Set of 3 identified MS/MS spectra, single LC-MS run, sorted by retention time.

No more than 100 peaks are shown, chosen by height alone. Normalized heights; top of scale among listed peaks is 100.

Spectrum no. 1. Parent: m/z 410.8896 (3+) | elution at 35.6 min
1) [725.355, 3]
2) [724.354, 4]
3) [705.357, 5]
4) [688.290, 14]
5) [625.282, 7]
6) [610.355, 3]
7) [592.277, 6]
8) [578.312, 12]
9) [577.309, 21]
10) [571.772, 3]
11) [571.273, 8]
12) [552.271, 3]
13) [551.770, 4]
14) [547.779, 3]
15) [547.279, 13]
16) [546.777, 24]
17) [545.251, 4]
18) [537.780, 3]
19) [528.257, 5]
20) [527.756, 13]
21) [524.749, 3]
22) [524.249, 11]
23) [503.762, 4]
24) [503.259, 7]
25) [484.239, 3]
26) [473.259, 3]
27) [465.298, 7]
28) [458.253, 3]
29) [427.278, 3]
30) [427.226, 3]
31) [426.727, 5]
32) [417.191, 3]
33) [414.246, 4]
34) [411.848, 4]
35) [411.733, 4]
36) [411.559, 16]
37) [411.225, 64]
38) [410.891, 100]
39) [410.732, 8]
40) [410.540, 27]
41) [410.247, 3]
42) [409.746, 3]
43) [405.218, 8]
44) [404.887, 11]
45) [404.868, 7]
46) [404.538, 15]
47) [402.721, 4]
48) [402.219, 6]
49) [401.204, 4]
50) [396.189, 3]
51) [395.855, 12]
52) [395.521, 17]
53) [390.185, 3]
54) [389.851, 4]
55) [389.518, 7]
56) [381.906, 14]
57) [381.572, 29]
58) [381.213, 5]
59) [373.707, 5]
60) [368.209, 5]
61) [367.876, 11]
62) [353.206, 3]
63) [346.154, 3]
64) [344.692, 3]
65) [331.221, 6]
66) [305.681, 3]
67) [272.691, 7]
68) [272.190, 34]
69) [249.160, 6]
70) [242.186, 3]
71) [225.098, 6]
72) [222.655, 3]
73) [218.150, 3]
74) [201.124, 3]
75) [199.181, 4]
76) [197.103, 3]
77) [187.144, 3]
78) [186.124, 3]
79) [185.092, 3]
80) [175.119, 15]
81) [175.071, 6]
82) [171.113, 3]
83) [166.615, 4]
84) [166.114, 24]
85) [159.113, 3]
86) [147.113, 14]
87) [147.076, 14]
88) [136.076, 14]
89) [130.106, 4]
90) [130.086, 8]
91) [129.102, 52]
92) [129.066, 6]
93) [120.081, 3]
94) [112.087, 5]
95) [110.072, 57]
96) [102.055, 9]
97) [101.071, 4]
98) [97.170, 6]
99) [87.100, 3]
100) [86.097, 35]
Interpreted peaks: 175.119 [y1] | 331.221 [y2] | 166.114 [y2^2] | 222.655 [y3^2] | 272.190 [y4^2] | 473.259 [y8^2] | 367.876 [y9^3] | 688.290 [b6] | 427.278 [y3-17] | 102.055 [a1] | 404.887 [parent-18^3] | 410.891 [parent^3] | 86.097 [L/I immonium] | 112.087 [R-17 immonium] | 87.100 [L/I immonium M+1] | 166.615 [y2^2 M+1] | 272.691 [y4^2 M+1] | 368.209 [y9^3 M+1] | 405.218 [parent-18^3 M+1] | 411.225 [parent^3 M+1] | 411.559 [parent^3 M+2]
Putative peptide: EREASDVLRR
Confidence: good, 90%
PTMs: none
Monoisotopic mass: 1229.6476 Da
Mass error: -0.5 ppm
Share of listed intensity explained: 38%
Bond coverage: 6 of 9

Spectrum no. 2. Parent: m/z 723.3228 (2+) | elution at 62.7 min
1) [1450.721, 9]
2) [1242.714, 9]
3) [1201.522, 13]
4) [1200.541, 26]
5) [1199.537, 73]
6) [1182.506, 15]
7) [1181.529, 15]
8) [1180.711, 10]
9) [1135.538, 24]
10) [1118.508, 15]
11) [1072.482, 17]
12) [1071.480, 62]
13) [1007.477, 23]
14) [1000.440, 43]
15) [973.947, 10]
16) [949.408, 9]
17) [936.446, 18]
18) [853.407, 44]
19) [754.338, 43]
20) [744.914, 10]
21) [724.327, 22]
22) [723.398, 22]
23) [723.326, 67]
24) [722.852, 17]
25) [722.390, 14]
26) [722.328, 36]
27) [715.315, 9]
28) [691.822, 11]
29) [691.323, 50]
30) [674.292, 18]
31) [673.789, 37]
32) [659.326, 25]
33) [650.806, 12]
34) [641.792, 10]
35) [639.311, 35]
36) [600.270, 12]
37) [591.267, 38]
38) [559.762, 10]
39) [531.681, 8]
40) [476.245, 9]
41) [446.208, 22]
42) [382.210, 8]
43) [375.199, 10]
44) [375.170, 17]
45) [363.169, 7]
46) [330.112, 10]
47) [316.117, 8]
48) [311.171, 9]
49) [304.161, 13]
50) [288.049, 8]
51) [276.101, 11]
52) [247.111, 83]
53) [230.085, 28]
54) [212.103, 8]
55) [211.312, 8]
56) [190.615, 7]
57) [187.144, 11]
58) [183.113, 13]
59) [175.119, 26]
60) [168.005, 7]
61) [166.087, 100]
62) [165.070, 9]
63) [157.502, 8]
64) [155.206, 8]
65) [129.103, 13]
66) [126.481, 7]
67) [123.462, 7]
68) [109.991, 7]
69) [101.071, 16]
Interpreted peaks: 175.119 [y1] | 304.161 [y2] | 375.199 [y3] | 476.245 [y4] | 639.311 [y5] | 754.338 [y6] | 853.407 [y7] | 1000.440 [y8] | 1071.480 [y9] | 1199.537 [y10] | 600.270 [y10^2] | 673.789 [y11^2] | 247.111 [b2] | 375.170 [b3] | 446.208 [b4] | 936.446 [y8-64] | 1007.477 [y9-64] | 1135.538 [y10-64] | 1181.529 [y10-18] | 1182.506 [y10-17] | 591.267 [y10-18^2] | 641.792 [y11-64^2] | 183.113 [b2-64] | 311.171 [b3-64] | 382.210 [b4-64] | 691.323 [parent-64^2] | 723.326 [parent^2] | 276.101 [M[Oxidation]Q internal] | 101.071 [Q immonium] | 674.292 [y11^2 M+1] | 691.822 [parent-64^2 M+1] | 1072.482 [y9 M+1] | 1200.541 [y10 M+1]
Putative peptide: VM[Oxidation]QAM[Oxidation]VDYTAER
Confidence: firm, 99%
PTMs: oxidation on M2 and oxidation on M5
Monoisotopic mass: 1444.6327 Da
Mass error: -1.1 ppm
Share of listed intensity explained: 64%
Bond coverage: 11 of 11

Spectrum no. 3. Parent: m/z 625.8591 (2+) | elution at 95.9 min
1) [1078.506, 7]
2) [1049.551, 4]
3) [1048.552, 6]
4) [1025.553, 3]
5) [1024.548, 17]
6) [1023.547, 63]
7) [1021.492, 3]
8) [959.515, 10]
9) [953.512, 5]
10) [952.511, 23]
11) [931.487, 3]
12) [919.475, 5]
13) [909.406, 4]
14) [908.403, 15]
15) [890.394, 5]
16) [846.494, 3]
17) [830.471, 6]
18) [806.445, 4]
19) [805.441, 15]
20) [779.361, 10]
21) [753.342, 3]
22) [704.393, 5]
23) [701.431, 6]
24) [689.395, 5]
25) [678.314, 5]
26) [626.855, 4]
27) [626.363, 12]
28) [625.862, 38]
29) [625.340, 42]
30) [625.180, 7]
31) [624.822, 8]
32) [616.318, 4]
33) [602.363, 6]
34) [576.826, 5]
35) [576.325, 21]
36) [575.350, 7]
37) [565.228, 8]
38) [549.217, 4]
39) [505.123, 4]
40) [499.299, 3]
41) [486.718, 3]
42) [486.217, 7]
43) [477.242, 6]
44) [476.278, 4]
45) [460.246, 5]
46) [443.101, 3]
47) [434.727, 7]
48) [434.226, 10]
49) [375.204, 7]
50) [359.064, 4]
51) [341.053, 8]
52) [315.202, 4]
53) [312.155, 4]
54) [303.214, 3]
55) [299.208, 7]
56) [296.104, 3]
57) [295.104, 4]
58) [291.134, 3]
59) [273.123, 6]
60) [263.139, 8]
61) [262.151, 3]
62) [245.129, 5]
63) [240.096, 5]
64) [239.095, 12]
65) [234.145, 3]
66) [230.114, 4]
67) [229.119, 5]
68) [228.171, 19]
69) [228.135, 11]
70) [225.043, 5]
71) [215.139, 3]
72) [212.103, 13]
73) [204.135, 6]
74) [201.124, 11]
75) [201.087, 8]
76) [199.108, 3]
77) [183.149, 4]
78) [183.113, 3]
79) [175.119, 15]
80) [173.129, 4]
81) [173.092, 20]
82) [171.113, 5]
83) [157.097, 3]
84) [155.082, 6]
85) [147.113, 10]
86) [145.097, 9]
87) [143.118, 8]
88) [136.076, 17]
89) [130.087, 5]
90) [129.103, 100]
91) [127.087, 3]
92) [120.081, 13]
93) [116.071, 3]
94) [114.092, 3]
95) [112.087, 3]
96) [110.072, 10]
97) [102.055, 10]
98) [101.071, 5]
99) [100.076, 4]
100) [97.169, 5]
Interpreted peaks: 175.119 [y1] | 262.151 [y2] | 476.278 [y4] | 575.350 [y5] | 704.393 [y6] | 805.441 [y7] | 952.511 [y8] | 1023.547 [y9] | 576.325 [y10^2] | 228.171 [b2] | 299.208 [b3] | 625.862 [parent^2] | 102.055 [E immonium] | 112.087 [R-17 immonium] | 120.081 [F immonium] | 576.826 [y10^2 M+1] | 626.363 [parent^2 M+1] | 806.445 [y7 M+1] | 953.512 [y8 M+1] | 1024.548 [y9 M+1] | 1025.553 [y9 M+2]
Putative peptide: VKAFTEVTLSR
Confidence: firm, 99%
PTMs: none
Monoisotopic mass: 1249.7030 Da
Mass error: +0.5 ppm
Share of listed intensity explained: 32%
Bond coverage: 9 of 10

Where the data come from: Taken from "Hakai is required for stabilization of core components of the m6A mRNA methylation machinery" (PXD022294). Organism: Drosophila melanogaster. Recorded for this sample: strain: S2R+; material: cells; genotype: control knockdown (lacZ dsRNA). The peptides come from proteins digested with trypsin. Acquisition: HCD on Q Exactive Plus.